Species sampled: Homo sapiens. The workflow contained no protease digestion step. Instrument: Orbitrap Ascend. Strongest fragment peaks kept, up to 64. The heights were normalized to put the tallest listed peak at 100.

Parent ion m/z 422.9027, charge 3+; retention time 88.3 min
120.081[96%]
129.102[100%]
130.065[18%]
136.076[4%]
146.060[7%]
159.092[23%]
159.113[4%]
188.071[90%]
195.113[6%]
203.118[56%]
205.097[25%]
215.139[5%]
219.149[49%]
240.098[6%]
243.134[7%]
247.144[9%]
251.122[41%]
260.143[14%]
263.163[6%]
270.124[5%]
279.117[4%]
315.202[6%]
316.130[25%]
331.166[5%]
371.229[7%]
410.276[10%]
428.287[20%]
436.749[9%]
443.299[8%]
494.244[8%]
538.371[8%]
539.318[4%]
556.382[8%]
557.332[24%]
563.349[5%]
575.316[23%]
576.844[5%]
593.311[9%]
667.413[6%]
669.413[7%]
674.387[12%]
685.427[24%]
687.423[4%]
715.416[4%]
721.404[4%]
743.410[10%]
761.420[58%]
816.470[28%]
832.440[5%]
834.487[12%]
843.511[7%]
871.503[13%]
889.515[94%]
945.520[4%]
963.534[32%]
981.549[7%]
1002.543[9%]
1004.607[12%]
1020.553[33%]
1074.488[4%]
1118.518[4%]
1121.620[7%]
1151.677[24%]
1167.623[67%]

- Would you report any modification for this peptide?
  None.

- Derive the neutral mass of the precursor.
  With 1.00728 as the proton mass, (m/z − 1.00728) × 3 = 1265.686 Da.

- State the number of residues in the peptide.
  10 residues.

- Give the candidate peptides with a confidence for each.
  VFMKSVKLEW - 99%

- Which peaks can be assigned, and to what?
  * 120.081 = immonium F
* 159.092 = immonium W
* 205.097 = y1
* 215.139 = int(LE-CO)
* 219.149 = a2
* 243.134 = int(LE)
* 247.144 = b2
* 251.122 = int(FM-CO)
* 260.143 = int(MK)
* 279.117 = int(FM)
* 315.202 = int(KSV)
* 316.130 = y2-H2O
* 371.229 = int(KLE)
* 428.287 = int(SVKL)
* 436.749 = y7-NH3++
* 443.299 = int(KSVK)
* 494.244 = int(FMKS)
* 575.316 = y4
* 593.311 = b5
* 674.387 = y5
* 743.410 = y6-H2O
* 761.420 = y6
* 871.503 = y7-H2O
* 889.515 = y7
* 1002.543 = y8-H2O
* 1020.553 = y8
* 1167.623 = y9

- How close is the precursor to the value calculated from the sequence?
  theoretical_mz=422.9020; error=+1.6 ppm.

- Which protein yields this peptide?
  Pre-mRNA-processing factor 6 (PRPF6, O94906), residues 677 to 686.

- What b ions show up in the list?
  b2 and b5.

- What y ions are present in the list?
  y1, y4, y5, y6, y7, y8 and y9.